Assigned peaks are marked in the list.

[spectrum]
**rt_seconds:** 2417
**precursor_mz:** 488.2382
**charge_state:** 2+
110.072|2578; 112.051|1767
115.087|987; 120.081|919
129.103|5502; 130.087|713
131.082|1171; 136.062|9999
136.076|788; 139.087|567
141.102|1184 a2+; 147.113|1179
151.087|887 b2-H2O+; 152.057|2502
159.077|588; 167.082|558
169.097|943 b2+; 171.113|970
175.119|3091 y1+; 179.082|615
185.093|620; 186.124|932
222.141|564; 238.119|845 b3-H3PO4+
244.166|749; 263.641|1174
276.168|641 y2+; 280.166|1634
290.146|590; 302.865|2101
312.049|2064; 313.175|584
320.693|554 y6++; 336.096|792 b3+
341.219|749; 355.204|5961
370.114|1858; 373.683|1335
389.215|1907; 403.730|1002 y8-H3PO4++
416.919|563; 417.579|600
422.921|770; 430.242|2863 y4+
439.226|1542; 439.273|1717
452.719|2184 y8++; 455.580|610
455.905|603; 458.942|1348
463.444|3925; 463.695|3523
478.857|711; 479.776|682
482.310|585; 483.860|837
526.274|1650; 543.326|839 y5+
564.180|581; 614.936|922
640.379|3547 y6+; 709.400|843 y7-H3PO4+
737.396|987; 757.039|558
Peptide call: APS[Phospho]PLGPTR, probability 99%
Precursor error: +3.3 ppm; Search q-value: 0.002; Protein's organism: Homo sapiens

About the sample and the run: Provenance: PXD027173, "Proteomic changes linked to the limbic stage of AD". Sample: Homo sapiens. Conditions of this sample: material: brain tissue, entorhinal cortex; clinical group: Alzheimer's disease (Braak stage III-IV); extract: Fe(III)-IMAC phosphopeptide enrichment. Protease for the digest: trypsin. Instrument and fragmentation method: Q Exactive HF, HCD.